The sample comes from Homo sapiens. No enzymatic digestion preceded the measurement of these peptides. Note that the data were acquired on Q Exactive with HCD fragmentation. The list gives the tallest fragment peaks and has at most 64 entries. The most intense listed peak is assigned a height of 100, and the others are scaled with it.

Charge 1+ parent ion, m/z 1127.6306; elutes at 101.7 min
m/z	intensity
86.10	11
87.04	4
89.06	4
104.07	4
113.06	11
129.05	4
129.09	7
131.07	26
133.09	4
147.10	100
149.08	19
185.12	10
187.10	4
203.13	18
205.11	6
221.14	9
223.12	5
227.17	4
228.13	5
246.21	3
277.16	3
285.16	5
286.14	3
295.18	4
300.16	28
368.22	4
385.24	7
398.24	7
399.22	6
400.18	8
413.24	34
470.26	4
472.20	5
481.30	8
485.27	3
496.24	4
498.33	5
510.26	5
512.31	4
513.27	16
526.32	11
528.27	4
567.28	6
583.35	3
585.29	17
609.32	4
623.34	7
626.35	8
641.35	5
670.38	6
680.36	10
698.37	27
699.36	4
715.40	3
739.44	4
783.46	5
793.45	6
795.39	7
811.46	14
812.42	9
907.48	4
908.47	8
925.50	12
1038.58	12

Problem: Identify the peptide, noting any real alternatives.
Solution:
1. GEIIIDGINIA (confidence 0.99)

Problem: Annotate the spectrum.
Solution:
ion	m/z
immonium L/I	86.10
int. GIN	285.16
int. IDG	286.14
b3	300.16
a4	385.24
int. GINI	398.24
int. IIDG	399.22
int. DGIN	400.18
b4	413.24
y5-NH3	470.26
a5	498.33
b5	526.32
y6-NH3	585.29
b6-H2O	623.34
b6	641.35
a7	670.38
b7-H2O	680.36
b7	698.37
y7	715.40
a8	783.46
b8-H2O	793.45
b8	811.46
b9-H2O	907.48
b9-NH3	908.47
b9	925.50
b10	1038.58

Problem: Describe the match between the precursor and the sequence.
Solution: Error -0.1 ppm vs. calculated m/z 1127.6307.

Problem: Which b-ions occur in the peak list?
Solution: b3, b4, b5, b6, b7, b8, b9 and b10.

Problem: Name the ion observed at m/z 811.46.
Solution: m/z: 811.46 | Ion: b8 | Description: the first 8 residues (GEIIIDGI), charge 1+